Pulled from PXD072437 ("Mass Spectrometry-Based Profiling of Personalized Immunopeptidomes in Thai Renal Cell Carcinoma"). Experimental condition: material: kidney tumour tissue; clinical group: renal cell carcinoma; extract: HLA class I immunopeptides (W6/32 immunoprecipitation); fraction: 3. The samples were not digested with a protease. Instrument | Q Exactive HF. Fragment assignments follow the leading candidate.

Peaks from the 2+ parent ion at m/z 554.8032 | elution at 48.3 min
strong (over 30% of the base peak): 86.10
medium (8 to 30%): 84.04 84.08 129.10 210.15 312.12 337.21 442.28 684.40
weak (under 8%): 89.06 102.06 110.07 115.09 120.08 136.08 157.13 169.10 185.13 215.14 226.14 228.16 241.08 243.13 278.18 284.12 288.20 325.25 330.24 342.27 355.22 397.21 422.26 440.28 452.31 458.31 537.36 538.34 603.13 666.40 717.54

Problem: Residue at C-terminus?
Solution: L/I (leucine or isoleucine).

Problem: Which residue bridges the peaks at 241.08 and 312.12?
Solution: The two peaks differ by 71.04; this matches alanine (A), residue mass 71.04.

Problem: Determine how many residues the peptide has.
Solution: Length: 10 residues.

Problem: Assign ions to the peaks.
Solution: 288.20 y2, 458.31 y4, 278.18 y5++, 684.40 y6, 241.08 b2, 312.12 b3, 538.34 y5-NH3, 666.40 y6-H2O, 84.04 a1, 284.12 a3, 157.13 int. AL-CO, 169.10 int. PA, 185.13 int. AL, 215.14 int. LE-CO, 243.13 int. LE, 397.21 int. EPAV, 86.10 imm. L/I, 102.06 imm. E

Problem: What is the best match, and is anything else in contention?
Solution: [Gln->pyro-Glu]-QEALEPAVRL
Est. probability: 99%
Next best: none

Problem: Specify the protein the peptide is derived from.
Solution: Exosome complex component MTR3 (EXOSC6, Q5RKV6), residues 127 to 136.

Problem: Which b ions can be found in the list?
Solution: b2 and b3.

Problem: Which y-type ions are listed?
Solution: y2, y4, y5 and y6.

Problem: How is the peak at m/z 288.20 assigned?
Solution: Peak m/z 288.20 -> y2: the last 2 residues (RL), charge 1+.